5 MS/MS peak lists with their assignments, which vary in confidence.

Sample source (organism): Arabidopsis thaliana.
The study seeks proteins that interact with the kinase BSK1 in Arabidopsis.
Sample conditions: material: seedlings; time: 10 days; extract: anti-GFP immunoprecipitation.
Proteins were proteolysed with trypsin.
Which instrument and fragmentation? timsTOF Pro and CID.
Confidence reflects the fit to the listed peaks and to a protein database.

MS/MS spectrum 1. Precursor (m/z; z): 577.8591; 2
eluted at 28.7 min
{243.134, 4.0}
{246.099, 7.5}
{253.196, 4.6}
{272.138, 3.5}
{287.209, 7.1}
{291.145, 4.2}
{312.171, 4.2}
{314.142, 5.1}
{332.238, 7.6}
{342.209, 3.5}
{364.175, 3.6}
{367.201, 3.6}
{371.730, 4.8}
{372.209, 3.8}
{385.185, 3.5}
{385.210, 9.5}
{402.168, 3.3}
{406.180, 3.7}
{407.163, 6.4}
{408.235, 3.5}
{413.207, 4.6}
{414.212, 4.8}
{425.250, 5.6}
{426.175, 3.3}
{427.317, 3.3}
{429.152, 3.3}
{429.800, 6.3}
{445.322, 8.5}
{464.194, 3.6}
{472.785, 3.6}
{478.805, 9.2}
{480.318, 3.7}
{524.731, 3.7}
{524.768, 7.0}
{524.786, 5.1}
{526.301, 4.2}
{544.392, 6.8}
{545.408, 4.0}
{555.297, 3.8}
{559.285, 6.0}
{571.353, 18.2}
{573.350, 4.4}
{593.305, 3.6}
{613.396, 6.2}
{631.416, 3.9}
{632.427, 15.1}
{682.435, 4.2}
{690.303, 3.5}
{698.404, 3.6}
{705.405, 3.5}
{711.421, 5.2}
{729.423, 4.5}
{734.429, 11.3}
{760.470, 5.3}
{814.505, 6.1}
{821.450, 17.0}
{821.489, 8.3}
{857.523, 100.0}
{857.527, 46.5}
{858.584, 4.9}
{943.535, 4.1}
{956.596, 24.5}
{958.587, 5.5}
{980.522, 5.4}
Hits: {"VVVPESVLK[+57.0215]K": "fair"}
Peak assignments:
{243.134, 4.0} (none)
{246.099, 7.5} (none)
{253.196, 4.6} (none)
{272.138, 3.5} (none)
{287.209, 7.1} (none)
{291.145, 4.2} (none)
{312.171, 4.2} (none)
{314.142, 5.1} (int PES)
{332.238, 7.6} (y2)
{342.209, 3.5} (none)
{364.175, 3.6} (none)
{367.201, 3.6} (none)
{371.730, 4.8} (y6-H2O 2+)
{372.209, 3.8} (none)
{385.185, 3.5} (none)
{385.210, 9.5} (none)
{402.168, 3.3} (none)
{406.180, 3.7} (none)
{407.163, 6.4} (none)
{408.235, 3.5} (none)
{413.207, 4.6} (none)
{414.212, 4.8} (none)
{425.250, 5.6} (int VVPE)
{426.175, 3.3} (none)
{427.317, 3.3} (none)
{429.152, 3.3} (none)
{429.800, 6.3} (none)
{445.322, 8.5} (y3)
{464.194, 3.6} (none)
{472.785, 3.6} (none)
{478.805, 9.2} (y8 2+)
{480.318, 3.7} (none)
{524.731, 3.7} (none)
{524.768, 7.0} (none)
{524.786, 5.1} (none)
{526.301, 4.2} (none)
{544.392, 6.8} (y4)
{545.408, 4.0} (none)
{555.297, 3.8} (none)
{559.285, 6.0} (none)
{571.353, 18.2} (none)
{573.350, 4.4} (none)
{593.305, 3.6} (none)
{613.396, 6.2} (none)
{631.416, 3.9} (none)
{632.427, 15.1} (none)
{682.435, 4.2} (none)
{690.303, 3.5} (none)
{698.404, 3.6} (none)
{705.405, 3.5} (none)
{711.421, 5.2} (int PESVLK[+57.0215])
{729.423, 4.5} (none)
{734.429, 11.3} (none)
{760.470, 5.3} (y6)
{814.505, 6.1} (none)
{821.450, 17.0} (none)
{821.489, 8.3} (none)
{857.523, 100.0} (y7)
{857.527, 46.5} (none)
{858.584, 4.9} (none)
{943.535, 4.1} (none)
{956.596, 24.5} (y8)
{958.587, 5.5} (none)
{980.522, 5.4} (none)

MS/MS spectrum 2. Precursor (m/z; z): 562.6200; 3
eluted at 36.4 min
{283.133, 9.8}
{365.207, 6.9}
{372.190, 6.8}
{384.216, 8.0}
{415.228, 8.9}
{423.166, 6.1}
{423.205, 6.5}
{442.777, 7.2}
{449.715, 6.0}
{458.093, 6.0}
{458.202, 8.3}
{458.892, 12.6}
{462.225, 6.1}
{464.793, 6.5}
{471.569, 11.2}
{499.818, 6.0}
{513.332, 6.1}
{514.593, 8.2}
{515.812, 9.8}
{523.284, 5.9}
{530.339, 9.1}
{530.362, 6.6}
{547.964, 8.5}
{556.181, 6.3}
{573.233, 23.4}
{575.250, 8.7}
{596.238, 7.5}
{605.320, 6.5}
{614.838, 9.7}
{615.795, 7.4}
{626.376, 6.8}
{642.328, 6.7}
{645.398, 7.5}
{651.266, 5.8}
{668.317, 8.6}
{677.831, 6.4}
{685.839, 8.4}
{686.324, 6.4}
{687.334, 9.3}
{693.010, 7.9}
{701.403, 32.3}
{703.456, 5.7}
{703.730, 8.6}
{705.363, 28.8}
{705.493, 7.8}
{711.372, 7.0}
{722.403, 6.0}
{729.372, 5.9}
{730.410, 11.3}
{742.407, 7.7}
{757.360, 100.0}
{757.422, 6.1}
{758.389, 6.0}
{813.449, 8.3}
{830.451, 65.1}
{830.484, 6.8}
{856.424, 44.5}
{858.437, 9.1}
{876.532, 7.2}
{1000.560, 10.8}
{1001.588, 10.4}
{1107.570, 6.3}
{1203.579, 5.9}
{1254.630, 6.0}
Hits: {"N[+0.9840]EGRDLAVEGNEIIR": "good"}
Mods: deamidation on N1
Mass error: +0.1 ppm
Intensity explained: 44%
Bond coverage: 7 of 14
Peak assignments:
{283.133, 9.8} (none)
{365.207, 6.9} (none)
{372.190, 6.8} (none)
{384.216, 8.0} (none)
{415.228, 8.9} (none)
{423.166, 6.1} (none)
{423.205, 6.5} (none)
{442.777, 7.2} (none)
{449.715, 6.0} (none)
{458.093, 6.0} (none)
{458.202, 8.3} (b4)
{458.892, 12.6} (none)
{462.225, 6.1} (none)
{464.793, 6.5} (none)
{471.569, 11.2} (none)
{499.818, 6.0} (none)
{513.332, 6.1} (none)
{514.593, 8.2} (none)
{515.812, 9.8} (none)
{523.284, 5.9} (none)
{530.339, 9.1} (y4)
{530.362, 6.6} (none)
{547.964, 8.5} (none)
{556.181, 6.3} (none)
{573.233, 23.4} (b5)
{575.250, 8.7} (none)
{596.238, 7.5} (none)
{605.320, 6.5} (none)
{614.838, 9.7} (y11 2+)
{615.795, 7.4} (none)
{626.376, 6.8} (y5-H2O)
{642.328, 6.7} (none)
{645.398, 7.5} (none)
{651.266, 5.8} (none)
{668.317, 8.6} (b6-H2O)
{677.831, 6.4} (none)
{685.839, 8.4} (none)
{686.324, 6.4} (b6)
{687.334, 9.3} (none)
{693.010, 7.9} (none)
{701.403, 32.3} (y6)
{703.456, 5.7} (none)
{703.730, 8.6} (none)
{705.363, 28.8} (none)
{705.493, 7.8} (none)
{711.372, 7.0} (none)
{722.403, 6.0} (none)
{729.372, 5.9} (none)
{730.410, 11.3} (none)
{742.407, 7.7} (none)
{757.360, 100.0} (b7)
{757.422, 6.1} (none)
{758.389, 6.0} (none)
{813.449, 8.3} (none)
{830.451, 65.1} (y7)
{830.484, 6.8} (none)
{856.424, 44.5} (b8)
{858.437, 9.1} (none)
{876.532, 7.2} (none)
{1000.560, 10.8} (y9)
{1001.588, 10.4} (none)
{1107.570, 6.3} (none)
{1203.579, 5.9} (none)
{1254.630, 6.0} (none)

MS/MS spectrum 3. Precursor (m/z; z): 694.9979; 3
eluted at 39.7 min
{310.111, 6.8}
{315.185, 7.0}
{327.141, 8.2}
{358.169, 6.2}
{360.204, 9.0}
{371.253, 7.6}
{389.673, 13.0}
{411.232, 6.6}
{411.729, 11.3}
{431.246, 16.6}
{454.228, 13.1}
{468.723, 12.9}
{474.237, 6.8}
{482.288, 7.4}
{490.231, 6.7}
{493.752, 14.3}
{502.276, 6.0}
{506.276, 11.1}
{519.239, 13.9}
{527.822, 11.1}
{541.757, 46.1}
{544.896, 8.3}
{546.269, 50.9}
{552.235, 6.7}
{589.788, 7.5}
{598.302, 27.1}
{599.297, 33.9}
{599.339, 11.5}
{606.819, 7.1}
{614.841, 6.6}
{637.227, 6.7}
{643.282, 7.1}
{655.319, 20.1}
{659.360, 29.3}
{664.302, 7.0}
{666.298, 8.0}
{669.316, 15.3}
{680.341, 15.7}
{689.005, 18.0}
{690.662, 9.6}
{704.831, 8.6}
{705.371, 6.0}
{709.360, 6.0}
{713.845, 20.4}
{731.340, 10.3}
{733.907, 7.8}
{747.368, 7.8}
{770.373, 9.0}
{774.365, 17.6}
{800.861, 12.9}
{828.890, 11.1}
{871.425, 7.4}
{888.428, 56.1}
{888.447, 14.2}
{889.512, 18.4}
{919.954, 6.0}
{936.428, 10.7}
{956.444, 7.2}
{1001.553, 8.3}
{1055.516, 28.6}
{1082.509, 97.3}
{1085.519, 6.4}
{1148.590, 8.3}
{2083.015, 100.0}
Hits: {"KGK[+57.0215]MC[+57.0215]C[+57.0215]LFINDLDAGAGR": "speculative", "K[+57.0215]GKMC[+57.0215]C[+57.0215]LFINDLDAGAGR": "speculative", "[+57.0215]-KGKMC[+57.0215]C[+57.0215]LFINDLDAGAGR": "speculative"}
Peak assignments, assuming the first:
{310.111, 6.8} (none)
{315.185, 7.0} (none)
{327.141, 8.2} (none)
{358.169, 6.2} (none)
{360.204, 9.0} (y4)
{371.253, 7.6} (none)
{389.673, 13.0} (none)
{411.232, 6.6} (none)
{411.729, 11.3} (none)
{431.246, 16.6} (y5)
{454.228, 13.1} (none)
{468.723, 12.9} (none)
{474.237, 6.8} (none)
{482.288, 7.4} (none)
{490.231, 6.7} (none)
{493.752, 14.3} (none)
{502.276, 6.0} (none)
{506.276, 11.1} (none)
{519.239, 13.9} (none)
{527.822, 11.1} (none)
{541.757, 46.1} (b8 2+)
{544.896, 8.3} (none)
{546.269, 50.9} (y6)
{552.235, 6.7} (none)
{589.788, 7.5} (b9-NH3 2+)
{598.302, 27.1} (b9 2+)
{599.297, 33.9} (none)
{599.339, 11.5} (none)
{606.819, 7.1} (none)
{614.841, 6.6} (none)
{637.227, 6.7} (none)
{643.282, 7.1} (none)
{655.319, 20.1} (b10 2+)
{659.360, 29.3} (y7)
{664.302, 7.0} (none)
{666.298, 8.0} (none)
{669.316, 15.3} (none)
{680.341, 15.7} (none)
{689.005, 18.0} (precursor-H2O 3+)
{690.662, 9.6} (none)
{704.831, 8.6} (none)
{705.371, 6.0} (none)
{709.360, 6.0} (none)
{713.845, 20.4} (none)
{731.340, 10.3} (none)
{733.907, 7.8} (none)
{747.368, 7.8} (none)
{770.373, 9.0} (none)
{774.365, 17.6} (none)
{800.861, 12.9} (none)
{828.890, 11.1} (none)
{871.425, 7.4} (none)
{888.428, 56.1} (y9)
{888.447, 14.2} (none)
{889.512, 18.4} (none)
{919.954, 6.0} (none)
{936.428, 10.7} (none)
{956.444, 7.2} (none)
{1001.553, 8.3} (none)
{1055.516, 28.6} (none)
{1082.509, 97.3} (b8)
{1085.519, 6.4} (none)
{1148.590, 8.3} (y11)
{2083.015, 100.0} (precursor)

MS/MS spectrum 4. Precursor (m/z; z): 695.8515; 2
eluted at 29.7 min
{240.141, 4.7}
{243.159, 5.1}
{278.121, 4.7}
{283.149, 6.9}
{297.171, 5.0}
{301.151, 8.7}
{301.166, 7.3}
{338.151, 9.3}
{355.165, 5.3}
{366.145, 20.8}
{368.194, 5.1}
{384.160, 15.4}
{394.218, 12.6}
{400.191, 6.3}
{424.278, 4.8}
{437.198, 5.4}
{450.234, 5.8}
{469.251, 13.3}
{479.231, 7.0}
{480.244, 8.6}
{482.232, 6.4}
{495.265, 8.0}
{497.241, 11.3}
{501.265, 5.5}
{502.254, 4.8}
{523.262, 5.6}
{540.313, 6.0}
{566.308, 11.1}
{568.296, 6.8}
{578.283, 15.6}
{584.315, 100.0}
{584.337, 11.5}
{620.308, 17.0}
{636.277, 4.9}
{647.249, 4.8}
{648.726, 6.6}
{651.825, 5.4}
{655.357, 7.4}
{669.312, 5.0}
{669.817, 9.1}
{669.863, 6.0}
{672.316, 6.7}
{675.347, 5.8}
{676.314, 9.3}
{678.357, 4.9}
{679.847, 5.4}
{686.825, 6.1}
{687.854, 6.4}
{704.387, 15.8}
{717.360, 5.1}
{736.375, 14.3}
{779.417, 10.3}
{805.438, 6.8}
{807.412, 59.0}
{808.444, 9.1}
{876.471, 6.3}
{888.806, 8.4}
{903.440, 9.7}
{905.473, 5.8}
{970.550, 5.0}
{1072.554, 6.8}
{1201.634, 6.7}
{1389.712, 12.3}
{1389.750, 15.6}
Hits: {"GPGGDIPAAAPPAQTA": "good"}
Mods: none
Mass error: -0.3 ppm
Intensity explained: 48%
Bond coverage: 5 of 15
Termini: one end was not made by the enzyme
Peak assignments:
{240.141, 4.7} (int PAA)
{243.159, 5.1} (none)
{278.121, 4.7} (none)
{283.149, 6.9} (none)
{297.171, 5.0} (none)
{301.151, 8.7} (y3-H2O)
{301.166, 7.3} (none)
{338.151, 9.3} (none)
{355.165, 5.3} (none)
{366.145, 20.8} (b5-H2O)
{368.194, 5.1} (none)
{384.160, 15.4} (b5)
{394.218, 12.6} (int PPAQ)
{400.191, 6.3} (none)
{424.278, 4.8} (none)
{437.198, 5.4} (none)
{450.234, 5.8} (none)
{469.251, 13.3} (y5-H2O)
{479.231, 7.0} (b6-H2O)
{480.244, 8.6} (none)
{482.232, 6.4} (none)
{495.265, 8.0} (int PPAQT)
{497.241, 11.3} (b6)
{501.265, 5.5} (none)
{502.254, 4.8} (none)
{523.262, 5.6} (none)
{540.313, 6.0} (none)
{566.308, 11.1} (y6-H2O)
{568.296, 6.8} (none)
{578.283, 15.6} (none)
{584.315, 100.0} (y6)
{584.337, 11.5} (none)
{620.308, 17.0} (none)
{636.277, 4.9} (none)
{647.249, 4.8} (none)
{648.726, 6.6} (none)
{651.825, 5.4} (none)
{655.357, 7.4} (y7)
{669.312, 5.0} (none)
{669.817, 9.1} (none)
{669.863, 6.0} (none)
{672.316, 6.7} (none)
{675.347, 5.8} (none)
{676.314, 9.3} (none)
{678.357, 4.9} (none)
{679.847, 5.4} (none)
{686.825, 6.1} (none)
{687.854, 6.4} (none)
{704.387, 15.8} (none)
{717.360, 5.1} (none)
{736.375, 14.3} (b9)
{779.417, 10.3} (y9-H2O)
{805.438, 6.8} (none)
{807.412, 59.0} (b10)
{808.444, 9.1} (none)
{876.471, 6.3} (y10-H2O)
{888.806, 8.4} (none)
{903.440, 9.7} (none)
{905.473, 5.8} (none)
{970.550, 5.0} (none)
{1072.554, 6.8} (b13)
{1201.634, 6.7} (none)
{1389.712, 12.3} (none)
{1389.750, 15.6} (none)

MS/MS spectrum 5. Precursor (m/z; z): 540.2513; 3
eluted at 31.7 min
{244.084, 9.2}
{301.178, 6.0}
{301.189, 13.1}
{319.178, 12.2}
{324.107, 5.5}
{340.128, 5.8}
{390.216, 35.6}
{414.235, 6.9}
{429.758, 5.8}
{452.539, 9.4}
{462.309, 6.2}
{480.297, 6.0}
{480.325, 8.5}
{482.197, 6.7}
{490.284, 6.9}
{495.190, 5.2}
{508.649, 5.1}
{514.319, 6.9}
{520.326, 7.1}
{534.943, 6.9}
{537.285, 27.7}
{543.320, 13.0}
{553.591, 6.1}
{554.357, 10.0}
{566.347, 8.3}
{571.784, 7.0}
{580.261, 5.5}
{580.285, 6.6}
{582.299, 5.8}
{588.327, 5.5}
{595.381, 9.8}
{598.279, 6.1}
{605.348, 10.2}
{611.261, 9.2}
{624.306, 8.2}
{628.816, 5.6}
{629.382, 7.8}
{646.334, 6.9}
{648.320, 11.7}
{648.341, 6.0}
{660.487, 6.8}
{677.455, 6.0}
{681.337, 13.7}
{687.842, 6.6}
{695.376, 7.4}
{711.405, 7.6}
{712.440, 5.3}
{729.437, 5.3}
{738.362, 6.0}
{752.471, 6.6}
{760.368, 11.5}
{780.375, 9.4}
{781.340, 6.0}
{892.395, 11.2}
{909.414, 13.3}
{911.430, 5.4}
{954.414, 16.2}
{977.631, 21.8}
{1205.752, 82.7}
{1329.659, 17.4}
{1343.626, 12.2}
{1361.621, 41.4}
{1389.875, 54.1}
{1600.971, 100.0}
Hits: {"[+57.0215]-SLDSHIEDQFASGR": "tentative", "SLD[+57.0215]SHIEDQFASGR": "speculative"}
Peak assignments, assuming the first:
{244.084, 9.2} (none)
{301.178, 6.0} (none)
{301.189, 13.1} (none)
{319.178, 12.2} (y3)
{324.107, 5.5} (none)
{340.128, 5.8} (int DSH)
{390.216, 35.6} (y4)
{414.235, 6.9} (none)
{429.758, 5.8} (none)
{452.539, 9.4} (none)
{462.309, 6.2} (none)
{480.297, 6.0} (none)
{480.325, 8.5} (none)
{482.197, 6.7} (none)
{490.284, 6.9} (none)
{495.190, 5.2} (none)
{508.649, 5.1} (none)
{514.319, 6.9} (none)
{520.326, 7.1} (none)
{534.943, 6.9} (none)
{537.285, 27.7} (y5)
{543.320, 13.0} (none)
{553.591, 6.1} (none)
{554.357, 10.0} (none)
{566.347, 8.3} (none)
{571.784, 7.0} (none)
{580.261, 5.5} (none)
{580.285, 6.6} (y10 2+)
{582.299, 5.8} (none)
{588.327, 5.5} (none)
{595.381, 9.8} (none)
{598.279, 6.1} (none)
{605.348, 10.2} (none)
{611.261, 9.2} (none)
{624.306, 8.2} (none)
{628.816, 5.6} (none)
{629.382, 7.8} (none)
{646.334, 6.9} (none)
{648.320, 11.7} (y6-NH3)
{648.341, 6.0} (none)
{660.487, 6.8} (none)
{677.455, 6.0} (none)
{681.337, 13.7} (none)
{687.842, 6.6} (none)
{695.376, 7.4} (none)
{711.405, 7.6} (none)
{712.440, 5.3} (none)
{729.437, 5.3} (none)
{738.362, 6.0} (none)
{752.471, 6.6} (none)
{760.368, 11.5} (none)
{780.375, 9.4} (y7)
{781.340, 6.0} (none)
{892.395, 11.2} (y8-NH3)
{909.414, 13.3} (y8)
{911.430, 5.4} (none)
{954.414, 16.2} (b8)
{977.631, 21.8} (none)
{1205.752, 82.7} (none)
{1329.659, 17.4} (none)
{1343.626, 12.2} (y12-H2O)
{1361.621, 41.4} (y12)
{1389.875, 54.1} (none)
{1600.971, 100.0} (none)